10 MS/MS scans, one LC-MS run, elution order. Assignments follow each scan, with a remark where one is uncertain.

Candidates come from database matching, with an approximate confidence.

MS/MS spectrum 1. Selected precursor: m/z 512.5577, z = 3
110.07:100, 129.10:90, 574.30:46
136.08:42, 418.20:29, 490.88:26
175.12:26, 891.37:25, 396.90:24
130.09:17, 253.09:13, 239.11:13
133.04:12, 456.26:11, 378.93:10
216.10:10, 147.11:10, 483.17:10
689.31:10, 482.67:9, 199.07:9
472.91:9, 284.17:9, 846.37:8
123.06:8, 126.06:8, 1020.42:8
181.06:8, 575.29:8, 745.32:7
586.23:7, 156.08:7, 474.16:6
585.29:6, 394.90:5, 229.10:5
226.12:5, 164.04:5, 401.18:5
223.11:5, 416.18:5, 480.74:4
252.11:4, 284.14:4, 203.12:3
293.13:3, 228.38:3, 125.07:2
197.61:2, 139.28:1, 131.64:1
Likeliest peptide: SQGDKESDDGVNER
Confidence in the match: 0.95
Lower-ranked matches: -
Precursor error: +1.1 ppm; Bonds covered: 7 of 13; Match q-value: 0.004
Peak annotations: 574.30 y5, 418.20 y3, 175.12 y1, 891.37 y8, 216.10 b2, 689.31 y6, 199.07 b2-NH3, 1020.42 y9, 401.18 y3-NH3

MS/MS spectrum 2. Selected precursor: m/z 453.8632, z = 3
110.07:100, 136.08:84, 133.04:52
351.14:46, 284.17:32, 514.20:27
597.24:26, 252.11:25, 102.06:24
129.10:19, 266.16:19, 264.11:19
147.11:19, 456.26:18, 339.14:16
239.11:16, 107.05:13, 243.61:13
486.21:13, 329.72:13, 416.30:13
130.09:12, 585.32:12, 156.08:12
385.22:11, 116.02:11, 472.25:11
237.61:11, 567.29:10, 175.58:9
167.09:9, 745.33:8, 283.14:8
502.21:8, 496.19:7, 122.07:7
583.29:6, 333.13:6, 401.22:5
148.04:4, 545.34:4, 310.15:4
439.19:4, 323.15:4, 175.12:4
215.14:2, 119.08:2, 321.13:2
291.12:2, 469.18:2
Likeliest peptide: unidentified

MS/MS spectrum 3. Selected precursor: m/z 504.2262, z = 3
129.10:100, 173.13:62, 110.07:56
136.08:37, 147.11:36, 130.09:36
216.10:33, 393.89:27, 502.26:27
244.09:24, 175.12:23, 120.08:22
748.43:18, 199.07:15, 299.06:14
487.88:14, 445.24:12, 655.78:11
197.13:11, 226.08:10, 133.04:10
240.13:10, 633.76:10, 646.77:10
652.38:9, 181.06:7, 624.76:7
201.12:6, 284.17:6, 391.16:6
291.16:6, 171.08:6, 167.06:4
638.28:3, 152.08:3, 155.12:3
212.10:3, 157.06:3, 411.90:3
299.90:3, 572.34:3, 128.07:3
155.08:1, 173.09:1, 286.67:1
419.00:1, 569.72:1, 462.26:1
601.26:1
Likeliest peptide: no peptide assigned

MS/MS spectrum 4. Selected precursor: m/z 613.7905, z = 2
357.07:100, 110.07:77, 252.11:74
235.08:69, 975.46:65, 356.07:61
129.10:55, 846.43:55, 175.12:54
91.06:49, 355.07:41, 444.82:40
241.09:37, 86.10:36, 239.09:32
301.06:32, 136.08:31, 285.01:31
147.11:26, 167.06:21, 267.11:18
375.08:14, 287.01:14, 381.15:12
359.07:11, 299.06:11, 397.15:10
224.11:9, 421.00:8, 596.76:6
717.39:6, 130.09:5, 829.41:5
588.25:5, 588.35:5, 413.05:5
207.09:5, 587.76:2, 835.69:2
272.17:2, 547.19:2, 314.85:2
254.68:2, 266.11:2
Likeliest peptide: NHEEEVNSLR
Confidence in the match: 0.85
Lower-ranked matches: -
Precursor error: -1.9 ppm; Bonds covered: 5 of 9; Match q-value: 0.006
Peak annotations: 110.07 H immonium, 252.11 b2, 235.08 b2-NH3, 846.43 y7, 175.12 y1, 86.10 L/I immonium, 267.11 internal HE, 381.15 b3, 224.11 a2, 717.39 y6, 829.41 y7-NH3, 588.35 y5

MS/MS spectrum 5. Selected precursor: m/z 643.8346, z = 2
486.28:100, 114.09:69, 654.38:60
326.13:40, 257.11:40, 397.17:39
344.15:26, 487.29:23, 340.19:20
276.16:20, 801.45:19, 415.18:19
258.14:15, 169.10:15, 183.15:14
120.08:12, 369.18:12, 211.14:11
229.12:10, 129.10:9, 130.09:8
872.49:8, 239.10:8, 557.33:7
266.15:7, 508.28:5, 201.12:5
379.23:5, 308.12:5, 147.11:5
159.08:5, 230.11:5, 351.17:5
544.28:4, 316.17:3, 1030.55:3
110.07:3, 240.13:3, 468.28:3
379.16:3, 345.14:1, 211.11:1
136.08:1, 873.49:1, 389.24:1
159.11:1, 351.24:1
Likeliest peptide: unknown

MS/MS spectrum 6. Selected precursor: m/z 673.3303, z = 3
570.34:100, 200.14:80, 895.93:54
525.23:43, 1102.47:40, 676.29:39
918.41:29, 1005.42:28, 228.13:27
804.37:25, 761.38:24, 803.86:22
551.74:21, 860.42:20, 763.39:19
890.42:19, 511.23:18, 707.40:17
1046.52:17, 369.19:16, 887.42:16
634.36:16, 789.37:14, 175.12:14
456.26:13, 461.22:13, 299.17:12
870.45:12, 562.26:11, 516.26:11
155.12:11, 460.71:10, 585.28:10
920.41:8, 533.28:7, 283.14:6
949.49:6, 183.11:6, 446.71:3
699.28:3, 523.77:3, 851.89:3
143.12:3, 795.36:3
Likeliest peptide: no confident match

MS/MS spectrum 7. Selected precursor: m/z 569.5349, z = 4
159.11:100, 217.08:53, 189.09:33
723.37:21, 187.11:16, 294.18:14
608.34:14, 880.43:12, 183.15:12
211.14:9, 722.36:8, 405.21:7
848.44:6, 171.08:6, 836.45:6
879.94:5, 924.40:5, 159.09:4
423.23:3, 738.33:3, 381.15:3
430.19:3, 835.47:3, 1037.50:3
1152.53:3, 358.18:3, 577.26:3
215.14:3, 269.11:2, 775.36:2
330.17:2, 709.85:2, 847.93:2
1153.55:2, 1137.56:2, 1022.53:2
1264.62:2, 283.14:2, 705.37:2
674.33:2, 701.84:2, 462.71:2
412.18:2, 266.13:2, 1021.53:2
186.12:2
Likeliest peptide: not identified

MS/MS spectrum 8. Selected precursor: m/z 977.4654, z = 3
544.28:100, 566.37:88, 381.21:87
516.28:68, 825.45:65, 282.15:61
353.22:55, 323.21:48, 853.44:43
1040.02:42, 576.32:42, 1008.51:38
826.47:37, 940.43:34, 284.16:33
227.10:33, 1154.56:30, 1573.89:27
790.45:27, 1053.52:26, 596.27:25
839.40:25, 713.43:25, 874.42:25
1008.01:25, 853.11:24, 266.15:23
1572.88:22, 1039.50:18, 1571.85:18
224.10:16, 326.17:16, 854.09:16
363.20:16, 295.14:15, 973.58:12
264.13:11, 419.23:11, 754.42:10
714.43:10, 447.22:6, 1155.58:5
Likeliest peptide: not identified

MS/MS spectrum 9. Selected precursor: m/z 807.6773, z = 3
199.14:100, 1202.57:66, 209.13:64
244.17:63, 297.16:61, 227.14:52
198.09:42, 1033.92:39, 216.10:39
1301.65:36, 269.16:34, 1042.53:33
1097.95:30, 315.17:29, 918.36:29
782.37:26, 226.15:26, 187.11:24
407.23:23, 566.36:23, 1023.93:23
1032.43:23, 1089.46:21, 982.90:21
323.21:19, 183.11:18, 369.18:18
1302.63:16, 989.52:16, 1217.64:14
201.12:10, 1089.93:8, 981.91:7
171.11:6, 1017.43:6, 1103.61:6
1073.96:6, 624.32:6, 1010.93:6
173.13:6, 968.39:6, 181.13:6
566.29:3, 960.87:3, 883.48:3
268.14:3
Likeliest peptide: unassigned

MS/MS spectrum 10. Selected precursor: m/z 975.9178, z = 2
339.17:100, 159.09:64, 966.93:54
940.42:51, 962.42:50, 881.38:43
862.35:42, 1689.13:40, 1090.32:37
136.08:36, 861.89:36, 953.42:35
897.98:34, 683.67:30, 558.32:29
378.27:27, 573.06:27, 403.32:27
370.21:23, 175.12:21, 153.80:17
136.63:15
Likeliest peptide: not identified

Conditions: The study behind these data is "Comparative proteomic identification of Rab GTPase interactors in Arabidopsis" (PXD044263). In terms of species, the sample is from Arabidopsis thaliana. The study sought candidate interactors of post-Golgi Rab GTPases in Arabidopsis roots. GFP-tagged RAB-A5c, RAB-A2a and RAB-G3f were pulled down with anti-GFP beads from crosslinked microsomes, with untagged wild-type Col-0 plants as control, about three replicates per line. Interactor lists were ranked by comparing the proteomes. Experimental condition: strain: Col-0; material: roots; treatment: naphthyl acetic acid; dose: 5 µM; time: 3 days after treatment (17 days growth); medium: 0.3x Murashige and Skoog, 1% sucrose, liquid; extract: anti-GFP co-immunoprecipitation of crosslinked microsomes. Cleaved with trypsin. The experiment used Q Exactive as its mass spectrometer.